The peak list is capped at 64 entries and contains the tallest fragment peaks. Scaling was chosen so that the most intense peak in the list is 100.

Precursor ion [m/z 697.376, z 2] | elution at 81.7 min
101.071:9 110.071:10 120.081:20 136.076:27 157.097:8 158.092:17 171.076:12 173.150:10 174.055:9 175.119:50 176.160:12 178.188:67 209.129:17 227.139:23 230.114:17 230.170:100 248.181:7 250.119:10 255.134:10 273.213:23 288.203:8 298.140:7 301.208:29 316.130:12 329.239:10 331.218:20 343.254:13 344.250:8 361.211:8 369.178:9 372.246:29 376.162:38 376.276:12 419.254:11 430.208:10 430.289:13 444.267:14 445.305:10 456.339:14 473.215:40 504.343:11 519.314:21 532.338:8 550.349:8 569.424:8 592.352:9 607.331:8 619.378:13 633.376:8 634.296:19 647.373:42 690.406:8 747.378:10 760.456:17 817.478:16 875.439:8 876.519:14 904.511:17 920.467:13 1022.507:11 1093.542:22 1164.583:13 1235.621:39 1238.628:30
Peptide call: (tmt)-AAFQLGSPW(diox)R
Estimated confidence: 0.90
PTMs: a TMT 6/10/11-plex tag on the N-terminus and dioxidation on W9; Molecular formula: C61[13C]4H97N16[15N]O17; Calculated mass: 1392.7353 Da; Matched intensity: 50%; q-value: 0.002; Protein: Aldehyde dehydrogenase, mitochondrial (ALDH2, P05091); Organism: Homo sapiens; Measured neutral mass: 1392.737 Da
Annotation: 175.119 [y1 +R], 634.296 [y5], 747.378 [y6 +L], 875.439 [y7 +Q], 1022.507 [y8 +F], 1093.542 [y9 +A], 301.208 [b1 +(tmt)-A], 372.246 [b2 +A], 519.314 [b3 +F], 647.373 [b4 +Q], 760.456 [b5 +L], 817.478 [b6 +G], 904.511 [b7 +S], 158.092 [y1-NH3], 376.162 [y2-NH3], 473.215 [y3-NH3], 273.213 [a1], 344.250 [a2], 619.378 [a4], 876.519 [a7], 101.071 [immonium Q], 120.081 [immonium F], 230.170 [cleaved tag]

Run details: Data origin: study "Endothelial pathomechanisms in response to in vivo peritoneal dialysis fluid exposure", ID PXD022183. Sample organism: Homo sapiens. Digestion protease: trypsin. Instrument = Q Exactive; fragmentation = HCD.